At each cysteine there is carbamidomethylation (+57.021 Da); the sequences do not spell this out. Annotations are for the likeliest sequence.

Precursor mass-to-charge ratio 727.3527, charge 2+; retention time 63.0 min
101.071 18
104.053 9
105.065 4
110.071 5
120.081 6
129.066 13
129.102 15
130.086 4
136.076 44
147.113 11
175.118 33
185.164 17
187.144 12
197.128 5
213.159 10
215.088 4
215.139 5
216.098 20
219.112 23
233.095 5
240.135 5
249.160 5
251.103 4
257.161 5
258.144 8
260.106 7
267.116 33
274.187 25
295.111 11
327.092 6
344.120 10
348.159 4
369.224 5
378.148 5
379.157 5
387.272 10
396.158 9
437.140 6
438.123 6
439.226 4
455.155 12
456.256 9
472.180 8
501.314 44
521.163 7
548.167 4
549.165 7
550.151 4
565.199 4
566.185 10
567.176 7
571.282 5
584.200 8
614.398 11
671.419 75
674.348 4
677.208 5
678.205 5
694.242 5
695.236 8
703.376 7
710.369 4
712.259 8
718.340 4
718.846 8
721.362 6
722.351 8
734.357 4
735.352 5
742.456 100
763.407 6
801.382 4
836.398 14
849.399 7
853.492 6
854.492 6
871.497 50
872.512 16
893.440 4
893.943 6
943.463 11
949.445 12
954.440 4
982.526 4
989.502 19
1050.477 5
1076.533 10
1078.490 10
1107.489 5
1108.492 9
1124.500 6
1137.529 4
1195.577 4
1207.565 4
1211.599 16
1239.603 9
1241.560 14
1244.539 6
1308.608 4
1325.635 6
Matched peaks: y1 +R (175.12), y3 +PP (369.22), y4 +S (456.26), y5 +D (571.28), y6 +Y (734.36), y8 +NT (949.45), y9 +E (1078.49), y10 +Y (1241.56), b2 +VL (213.16), y4-NH3 (439.23), a2 (185.16), parent-H2O²⁺ (718.34), parent-NH3²⁺ (718.85), Imm-Y (136.08)
ID: VLYENTYDSPPR
Est. probability: 0.99
PTMs: none
Molecular formula: C65H96N16O22
Theoretical neutral mass: 1452.6885 Da
Precursor error: +1.6 ppm
Matched intensity: 16%
Measured neutral mass: 1452.691 Da
Residues whose order the peaks leave open: V1-L2, N5-T6
Likely co-fragmented peptide: SQYSPEPNIYTR, charge 2, m/z 727.85; its peaks: b2 (216.10), y6 (763.41), y8 (989.50), y9 (1076.53), y10 (1239.60)

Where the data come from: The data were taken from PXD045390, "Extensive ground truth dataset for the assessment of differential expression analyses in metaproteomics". The protease here was trypsin. Measured on Orbitrap Exploris 480 (HCD).